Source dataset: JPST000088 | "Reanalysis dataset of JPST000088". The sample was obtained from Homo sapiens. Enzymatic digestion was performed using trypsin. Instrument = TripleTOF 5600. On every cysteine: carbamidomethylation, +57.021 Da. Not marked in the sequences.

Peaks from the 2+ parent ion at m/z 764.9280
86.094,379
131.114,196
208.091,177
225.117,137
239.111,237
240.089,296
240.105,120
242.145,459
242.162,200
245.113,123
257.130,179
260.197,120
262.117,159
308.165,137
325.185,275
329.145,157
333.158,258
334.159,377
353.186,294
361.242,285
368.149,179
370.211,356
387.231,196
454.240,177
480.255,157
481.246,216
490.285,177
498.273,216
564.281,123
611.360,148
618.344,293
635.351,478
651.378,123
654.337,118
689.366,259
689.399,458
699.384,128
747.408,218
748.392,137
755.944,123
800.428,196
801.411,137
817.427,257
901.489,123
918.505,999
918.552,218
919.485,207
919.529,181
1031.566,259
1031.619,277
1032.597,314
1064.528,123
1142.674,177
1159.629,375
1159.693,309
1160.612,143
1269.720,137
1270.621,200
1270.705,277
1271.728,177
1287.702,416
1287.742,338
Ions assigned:
Imm-L/I: 86.094
y2: 260.197
internal-AQE: 329.145
b3-NH3: 353.186
y3: 361.242
b3: 370.211
b4-H2O: 480.255
b4-NH3: 481.246
y4: 490.285
b4: 498.273
b5: 611.360
y5: 618.344
y11-H2O++: 635.351
y12-H2O++: 699.384
y7-NH3: 800.428
y7: 817.427
y8: 918.505
y9: 1031.566
y10: 1159.629
y11: 1287.702
Possible identities:
  LQQQLTQAQETLK, probability 0.99
Formula: C65H113N19O23 | Calculated mass: 1527.8257 Da | Precursor mass error: +10.3 ppm | Bond coverage: 9 of 12 | Protein match: Transducin beta-like protein 2 (TBL2, Q9Y4P3) | Position in protein: 428-440 | Species: Homo sapiens